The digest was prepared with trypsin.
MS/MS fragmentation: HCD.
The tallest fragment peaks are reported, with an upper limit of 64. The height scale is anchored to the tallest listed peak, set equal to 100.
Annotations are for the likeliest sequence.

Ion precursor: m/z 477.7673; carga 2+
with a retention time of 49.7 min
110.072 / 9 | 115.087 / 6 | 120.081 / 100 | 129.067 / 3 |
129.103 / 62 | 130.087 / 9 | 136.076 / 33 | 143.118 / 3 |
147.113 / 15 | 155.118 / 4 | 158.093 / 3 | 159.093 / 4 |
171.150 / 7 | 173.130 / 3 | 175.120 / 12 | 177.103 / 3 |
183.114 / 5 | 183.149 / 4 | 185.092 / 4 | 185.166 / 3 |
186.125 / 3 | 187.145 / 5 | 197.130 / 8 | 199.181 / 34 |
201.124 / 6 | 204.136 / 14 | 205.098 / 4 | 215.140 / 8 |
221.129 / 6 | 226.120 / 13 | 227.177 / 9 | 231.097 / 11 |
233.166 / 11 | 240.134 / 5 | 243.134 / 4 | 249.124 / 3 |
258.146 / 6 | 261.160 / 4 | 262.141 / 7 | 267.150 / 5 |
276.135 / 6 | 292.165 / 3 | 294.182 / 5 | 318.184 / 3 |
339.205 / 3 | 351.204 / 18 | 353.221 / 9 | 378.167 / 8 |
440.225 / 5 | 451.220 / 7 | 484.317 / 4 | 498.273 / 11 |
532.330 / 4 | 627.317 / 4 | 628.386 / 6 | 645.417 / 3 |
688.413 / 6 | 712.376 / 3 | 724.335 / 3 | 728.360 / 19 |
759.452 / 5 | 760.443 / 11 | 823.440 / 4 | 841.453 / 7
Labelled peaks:
| m/z | ion |
|---|---|
| 147.11 | y(1) +K |
| 204.14 | y(2) +G |
| 351.20 | y(3) +F |
| 498.27 | y(4) +F |
| 627.32 | y(5) +E |
| 728.36 | y(6) +T |
| 841.45 | y(7) +L |
| 227.18 | b(2) +IL |
| 129.10 | y(1)-H2O |
| 130.09 | y(1)-NH3 |
| 186.13 | y(2)-H2O |
| 823.44 | y(7)-H2O |
| 199.18 | a(2) |
| 378.17 | int. TEF |
| 120.08 | Imm-F |
Candidate: ILTEFFGK
P(correct): 70%
Other contenders: IITEFFGK, 30%
I/L variants: identical fragment masses.
Precursor neutral mass: 953.520 Da